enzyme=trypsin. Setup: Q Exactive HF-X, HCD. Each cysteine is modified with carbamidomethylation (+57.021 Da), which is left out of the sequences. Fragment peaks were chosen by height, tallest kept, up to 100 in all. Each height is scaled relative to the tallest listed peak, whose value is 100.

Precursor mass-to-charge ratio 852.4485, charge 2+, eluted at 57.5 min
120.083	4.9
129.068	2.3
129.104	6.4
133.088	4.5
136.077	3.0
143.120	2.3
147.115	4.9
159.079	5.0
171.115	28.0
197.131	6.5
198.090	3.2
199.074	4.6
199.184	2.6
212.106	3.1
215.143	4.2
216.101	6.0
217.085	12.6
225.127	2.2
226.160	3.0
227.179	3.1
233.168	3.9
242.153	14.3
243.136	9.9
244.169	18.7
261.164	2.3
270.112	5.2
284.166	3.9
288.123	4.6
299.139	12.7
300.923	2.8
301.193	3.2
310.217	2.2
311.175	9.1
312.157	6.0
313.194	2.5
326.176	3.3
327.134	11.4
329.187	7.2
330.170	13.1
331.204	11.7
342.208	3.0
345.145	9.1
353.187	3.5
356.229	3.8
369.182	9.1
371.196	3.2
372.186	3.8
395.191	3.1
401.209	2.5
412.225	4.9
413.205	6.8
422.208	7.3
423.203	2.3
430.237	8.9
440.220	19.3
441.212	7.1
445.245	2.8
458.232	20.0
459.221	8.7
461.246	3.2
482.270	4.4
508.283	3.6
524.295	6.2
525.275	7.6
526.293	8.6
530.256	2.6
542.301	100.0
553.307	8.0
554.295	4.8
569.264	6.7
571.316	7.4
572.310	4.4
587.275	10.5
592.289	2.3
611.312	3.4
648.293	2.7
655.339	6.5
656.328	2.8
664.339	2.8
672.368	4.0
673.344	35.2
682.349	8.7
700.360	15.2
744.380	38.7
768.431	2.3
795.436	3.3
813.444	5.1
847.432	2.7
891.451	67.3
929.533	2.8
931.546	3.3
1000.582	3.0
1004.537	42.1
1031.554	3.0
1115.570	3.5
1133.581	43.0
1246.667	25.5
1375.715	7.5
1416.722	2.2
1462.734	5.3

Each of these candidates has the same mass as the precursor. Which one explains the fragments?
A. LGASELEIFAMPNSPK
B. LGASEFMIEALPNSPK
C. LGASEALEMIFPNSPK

A, sequence LGASELEIFAMPNSPK. Tally of matched b and y ions: 21 for A, 12 for B and 12 for C.

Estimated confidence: near certain
Peak annotations: 120.08 imm F | 129.07 int. GA | 129.10 y1-H2O | 143.12 a2 | 147.12 y1 | 159.08 int. AS | 171.12 b2 | 198.09 int. GAS-H2O | 199.07 int. SE-H2O | 212.11 int. PN | 215.14 int. EL-CO | 216.10 int. GAS | 217.09 int. SE | 225.13 int. EL-H2O | 226.16 y2-H2O | 233.17 int. IF-CO | 242.15 b3 | 243.14 int. EL | 244.17 y2 | 261.16 int. IF | 270.11 int. ASE-H2O | 288.12 int. ASE | 299.14 int. PNS | 301.19 a4 | 311.18 b4-H2O | 312.16 int. SEL-H2O | 313.19 y3-H2O | 329.19 b4 | 330.17 int. SEL | 331.20 y3 | 345.15 int. GASE | 401.21 int. ASEL | 430.24 a5 | 440.22 b5-H2O | 445.25 y4 | 458.23 b5 | 461.25 int. EIFA | 524.30 y5-H2O | 525.28 y5-NH3 | 542.30 y5 | 553.31 b6-H2O | 571.32 b6 | 655.34 y6-H2O | 672.37 a7 | 673.34 y6 | 682.35 b7-H2O | 700.36 b7 | 744.38 y7 | 795.44 b8-H2O | 813.44 b8 | 891.45 y8 | 1004.54 y9 | 1031.55 b10 | 1115.57 y10-H2O | 1133.58 y10 | 1246.67 y11 | 1375.72 y12 | 1462.73 y13